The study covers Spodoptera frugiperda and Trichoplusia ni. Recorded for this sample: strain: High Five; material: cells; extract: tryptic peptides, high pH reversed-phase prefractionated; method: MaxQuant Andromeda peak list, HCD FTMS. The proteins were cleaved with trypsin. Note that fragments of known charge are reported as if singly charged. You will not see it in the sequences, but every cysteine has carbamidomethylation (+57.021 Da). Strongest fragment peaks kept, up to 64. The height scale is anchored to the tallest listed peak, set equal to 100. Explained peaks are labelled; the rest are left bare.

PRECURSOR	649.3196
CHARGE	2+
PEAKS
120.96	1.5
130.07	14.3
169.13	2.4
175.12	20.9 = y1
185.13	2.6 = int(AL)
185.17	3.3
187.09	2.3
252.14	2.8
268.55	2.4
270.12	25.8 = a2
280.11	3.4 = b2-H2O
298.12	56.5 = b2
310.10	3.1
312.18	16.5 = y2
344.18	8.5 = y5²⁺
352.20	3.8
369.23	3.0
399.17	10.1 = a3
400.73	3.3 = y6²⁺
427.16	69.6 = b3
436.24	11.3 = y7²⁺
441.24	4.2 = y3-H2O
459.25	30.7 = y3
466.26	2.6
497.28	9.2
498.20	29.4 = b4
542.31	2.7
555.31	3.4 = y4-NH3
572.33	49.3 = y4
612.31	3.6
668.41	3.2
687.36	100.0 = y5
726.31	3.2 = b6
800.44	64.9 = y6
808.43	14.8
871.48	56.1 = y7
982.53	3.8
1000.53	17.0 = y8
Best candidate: [Gln->pyro-Glu]-QWEALDIFHR (secure, 99%)
Formula: C61H84N16O16
Calculated mass: 1296.6251 Da
Bond coverage: 8 of 9
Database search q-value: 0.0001
Observed mass: 1296.625 Da
Order not fixed by the main ion series: Q1-W2